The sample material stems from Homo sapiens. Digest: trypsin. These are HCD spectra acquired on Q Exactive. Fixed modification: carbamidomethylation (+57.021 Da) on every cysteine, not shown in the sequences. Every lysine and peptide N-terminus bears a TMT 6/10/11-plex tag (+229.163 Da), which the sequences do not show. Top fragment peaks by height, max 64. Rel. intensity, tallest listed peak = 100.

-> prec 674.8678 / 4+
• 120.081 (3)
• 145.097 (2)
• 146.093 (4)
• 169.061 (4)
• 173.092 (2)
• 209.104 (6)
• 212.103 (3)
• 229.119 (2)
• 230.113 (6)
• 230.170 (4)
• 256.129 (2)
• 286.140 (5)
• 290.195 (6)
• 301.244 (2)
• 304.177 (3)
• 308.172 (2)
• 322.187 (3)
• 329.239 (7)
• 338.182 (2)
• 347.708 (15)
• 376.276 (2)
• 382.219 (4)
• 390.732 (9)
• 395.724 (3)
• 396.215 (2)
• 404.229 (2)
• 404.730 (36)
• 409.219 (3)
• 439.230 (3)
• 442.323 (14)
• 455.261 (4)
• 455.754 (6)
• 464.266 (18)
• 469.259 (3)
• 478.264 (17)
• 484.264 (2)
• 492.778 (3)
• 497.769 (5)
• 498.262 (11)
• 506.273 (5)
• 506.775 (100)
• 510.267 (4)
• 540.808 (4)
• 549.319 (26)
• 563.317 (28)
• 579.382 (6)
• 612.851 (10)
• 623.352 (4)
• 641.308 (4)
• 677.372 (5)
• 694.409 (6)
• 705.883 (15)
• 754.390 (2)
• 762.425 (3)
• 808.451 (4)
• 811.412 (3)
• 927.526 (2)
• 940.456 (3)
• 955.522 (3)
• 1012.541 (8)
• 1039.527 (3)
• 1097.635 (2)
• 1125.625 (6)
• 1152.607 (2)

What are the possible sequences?
VIHDNFGIVEGLMTTVHAITATQ (confidence 0.90)

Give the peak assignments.
b7²⁺ 506.775
b5²⁺ 404.730
b8²⁺ 563.317
b6²⁺ 478.264
b4²⁺ 347.708
b11²⁺ 705.883
b2 442.323
b7-NH3²⁺ 498.262
b9²⁺ 612.851
b7 1012.541
b1 329.239
b3 579.382
internal HA 209.104
b4 694.409
b3²⁺ 290.195
y2-H2O 230.113
b8 1125.625
b10²⁺ 677.372
b7-H2O²⁺ 497.769
internal VEG 286.140
b5 808.451
whole tag 230.170
imm. F 120.081
b5-H2O²⁺ 395.724
b6-H2O²⁺ 469.259
b12²⁺ 762.425
internal TVHA 409.219
internal HAI 322.187
b6 955.522
internal TTVH 439.230
internal VHA 308.172
internal TA-CO 145.097
a1 301.244
internal TA 173.092
internal VE 229.119
internal TVH 338.182
b5-NH3²⁺ 396.215
a8 1097.635
a6 927.526